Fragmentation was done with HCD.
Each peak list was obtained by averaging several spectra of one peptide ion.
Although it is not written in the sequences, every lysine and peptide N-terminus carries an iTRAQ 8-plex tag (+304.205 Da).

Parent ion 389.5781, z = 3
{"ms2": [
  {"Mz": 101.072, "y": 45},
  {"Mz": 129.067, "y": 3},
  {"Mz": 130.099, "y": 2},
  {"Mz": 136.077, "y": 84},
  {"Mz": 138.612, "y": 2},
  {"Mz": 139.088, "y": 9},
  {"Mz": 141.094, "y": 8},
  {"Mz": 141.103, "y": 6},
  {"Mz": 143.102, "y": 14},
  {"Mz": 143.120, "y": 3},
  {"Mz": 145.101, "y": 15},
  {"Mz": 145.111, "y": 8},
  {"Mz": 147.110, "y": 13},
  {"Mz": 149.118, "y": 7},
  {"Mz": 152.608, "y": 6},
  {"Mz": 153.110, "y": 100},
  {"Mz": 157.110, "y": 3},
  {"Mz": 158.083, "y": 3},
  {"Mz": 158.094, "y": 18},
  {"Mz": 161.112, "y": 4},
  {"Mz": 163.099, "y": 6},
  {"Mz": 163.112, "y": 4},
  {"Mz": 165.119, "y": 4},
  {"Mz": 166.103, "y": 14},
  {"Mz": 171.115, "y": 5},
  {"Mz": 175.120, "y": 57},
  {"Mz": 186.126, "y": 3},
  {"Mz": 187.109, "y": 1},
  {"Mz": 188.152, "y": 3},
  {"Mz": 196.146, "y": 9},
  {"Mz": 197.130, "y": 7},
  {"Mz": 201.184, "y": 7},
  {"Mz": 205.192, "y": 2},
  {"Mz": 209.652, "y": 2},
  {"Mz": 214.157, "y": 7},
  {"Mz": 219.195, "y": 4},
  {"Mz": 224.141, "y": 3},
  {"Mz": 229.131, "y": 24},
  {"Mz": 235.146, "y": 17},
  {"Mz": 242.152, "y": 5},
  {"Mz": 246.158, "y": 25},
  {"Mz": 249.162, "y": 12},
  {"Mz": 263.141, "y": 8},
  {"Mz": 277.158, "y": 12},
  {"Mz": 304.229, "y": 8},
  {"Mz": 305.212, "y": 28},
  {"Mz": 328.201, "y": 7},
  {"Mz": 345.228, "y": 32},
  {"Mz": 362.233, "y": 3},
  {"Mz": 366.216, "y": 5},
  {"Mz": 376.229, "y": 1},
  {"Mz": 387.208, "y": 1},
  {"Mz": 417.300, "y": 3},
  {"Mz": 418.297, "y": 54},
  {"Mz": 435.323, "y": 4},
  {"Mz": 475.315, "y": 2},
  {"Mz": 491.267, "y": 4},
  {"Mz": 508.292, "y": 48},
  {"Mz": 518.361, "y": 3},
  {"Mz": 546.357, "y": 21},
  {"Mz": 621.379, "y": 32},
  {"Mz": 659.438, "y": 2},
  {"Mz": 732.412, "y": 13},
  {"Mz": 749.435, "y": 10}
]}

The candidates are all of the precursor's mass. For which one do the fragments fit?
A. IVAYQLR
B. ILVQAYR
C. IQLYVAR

(C)
Matched b and y ions stand at 3 for A, 3 for B and 9 for C.

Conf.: firm, 99%
Peak identities:
101.07 → imm Q
136.08 → imm Y
143.12 → internal-VA-CO
157.11 → y1-H2O
158.09 → y1-NH3
171.12 → internal-VA
175.12 → y1
214.16 → internal-QL-CO
229.13 → y2-NH3
235.15 → internal-YV-CO
242.15 → internal-QL
246.16 → y2
249.16 → internal-LY-CO
263.14 → internal-YV
277.16 → internal-LY
305.21 → cleaved tag
328.20 → y3-NH3
345.23 → y3
376.23 → internal-LYV
418.30 → b1
491.27 → y4-NH3
508.29 → y4
518.36 → a2
546.36 → b2
621.38 → y5
659.44 → b3
732.41 → y6-NH3
749.44 → y6